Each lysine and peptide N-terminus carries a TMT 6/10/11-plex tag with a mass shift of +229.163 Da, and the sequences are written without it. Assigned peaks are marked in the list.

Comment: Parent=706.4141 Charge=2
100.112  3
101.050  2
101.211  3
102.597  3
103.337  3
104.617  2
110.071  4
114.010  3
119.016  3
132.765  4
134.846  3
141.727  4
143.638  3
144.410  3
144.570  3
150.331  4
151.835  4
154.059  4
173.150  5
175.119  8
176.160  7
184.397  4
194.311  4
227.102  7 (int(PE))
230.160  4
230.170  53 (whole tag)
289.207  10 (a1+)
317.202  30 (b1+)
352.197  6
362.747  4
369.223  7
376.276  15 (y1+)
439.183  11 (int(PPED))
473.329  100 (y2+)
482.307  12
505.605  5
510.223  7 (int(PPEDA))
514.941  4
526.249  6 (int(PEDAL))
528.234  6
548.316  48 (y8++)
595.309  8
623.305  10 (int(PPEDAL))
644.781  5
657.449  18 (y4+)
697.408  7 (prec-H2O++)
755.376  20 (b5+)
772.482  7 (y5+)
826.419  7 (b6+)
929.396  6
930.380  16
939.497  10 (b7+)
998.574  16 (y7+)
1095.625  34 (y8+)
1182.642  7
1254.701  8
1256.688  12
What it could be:
  SPPEDALPK (secure, 99%)
Modified residues: only the fixed ones
Elemental formula: C58[13C]8H108N12[15N]2O19
Precursor error: +0.9 ppm
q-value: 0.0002

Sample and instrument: The sample analysed here came from Canis lupus familiaris. The sample: strain: MDCK-II. Proteins were subjected to digestion with trypsin. Instrument = Orbitrap Fusion Lumos.